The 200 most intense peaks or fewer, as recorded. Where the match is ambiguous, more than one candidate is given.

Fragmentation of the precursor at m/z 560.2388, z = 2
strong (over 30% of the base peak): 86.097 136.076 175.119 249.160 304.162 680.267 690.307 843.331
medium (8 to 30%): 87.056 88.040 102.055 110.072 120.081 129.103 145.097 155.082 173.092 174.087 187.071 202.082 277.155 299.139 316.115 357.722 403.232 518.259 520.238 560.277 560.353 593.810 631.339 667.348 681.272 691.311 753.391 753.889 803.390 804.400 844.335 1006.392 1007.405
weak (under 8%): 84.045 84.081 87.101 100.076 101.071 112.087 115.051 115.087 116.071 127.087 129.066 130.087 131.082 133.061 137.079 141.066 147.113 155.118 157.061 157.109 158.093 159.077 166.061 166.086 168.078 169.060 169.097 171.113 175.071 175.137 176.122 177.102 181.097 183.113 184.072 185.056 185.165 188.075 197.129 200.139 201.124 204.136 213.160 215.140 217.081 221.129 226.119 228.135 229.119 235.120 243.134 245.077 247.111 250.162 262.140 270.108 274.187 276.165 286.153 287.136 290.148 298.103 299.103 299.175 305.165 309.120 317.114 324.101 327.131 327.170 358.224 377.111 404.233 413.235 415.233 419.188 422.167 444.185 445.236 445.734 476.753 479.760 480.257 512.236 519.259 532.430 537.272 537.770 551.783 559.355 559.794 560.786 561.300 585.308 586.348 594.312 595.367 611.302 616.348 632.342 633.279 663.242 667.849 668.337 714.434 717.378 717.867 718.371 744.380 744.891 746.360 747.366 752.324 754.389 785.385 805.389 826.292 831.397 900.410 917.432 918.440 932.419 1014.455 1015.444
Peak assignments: 175.119 y1 +R, 304.162 y2 +E, 419.188 y3 +D, 520.238 y4 +T, 680.267 y5 +C(+57.02), 843.331 y6 +Y, 422.167 y6(2+), 1006.392 y7 +Y, 277.155 b2 +IY, 157.109 y1-H2O, 158.093 y1-NH3, 286.153 y2-H2O, 287.136 y2-NH3, 663.242 y5-NH3, 249.160 a2, 217.081 int(TD), 245.077 int(DE), 299.139 int(YY-CO), 324.101 int(YC(+57.02)), 327.131 int(YY), 377.111 int(C(+57.02)TD), 84.045 imm E-H2O, 86.097 imm L/I, 88.040 imm D, 102.055 imm E, 112.087 imm R-NH3, 136.076 imm Y, 87.101 imm L/I iso1, 137.079 imm Y iso1, 176.122 y1 iso1, 250.162 a2 iso1, 305.165 y2 iso1, 681.272 y5 iso1, 844.335 y6 iso1
Putative IDs:
  IYYC(+57.02)TDER [90%]
Chemical formula: C48H70N12O17S
Matched intensity: 49%
Bond coverage: 7 of 7
Protein: Isochorismatase-like domain-containing protein (FRAAL3166, Q0RKZ5)
Taxon: Frankia alni
Precursor neutral mass: 1118.463 Da
Order not shown by the fragments: none
Probable co-eluting peptide: ADEIGDDEVR/2 at m/z 559.75, with 187.071 b2, 274.187 y2, 316.115 b3, 403.232 y3, 518.259 y4, 633.279 y5, 690.307 y6, 803.390 y7

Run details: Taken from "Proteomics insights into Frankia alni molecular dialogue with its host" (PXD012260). This sample is of Frankia alni ACN14a origin. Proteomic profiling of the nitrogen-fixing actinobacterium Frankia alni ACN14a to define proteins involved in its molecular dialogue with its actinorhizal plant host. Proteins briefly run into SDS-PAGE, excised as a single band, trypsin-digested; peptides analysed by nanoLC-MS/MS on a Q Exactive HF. Sample conditions: strain: ACN14a. enzyme=trypsin.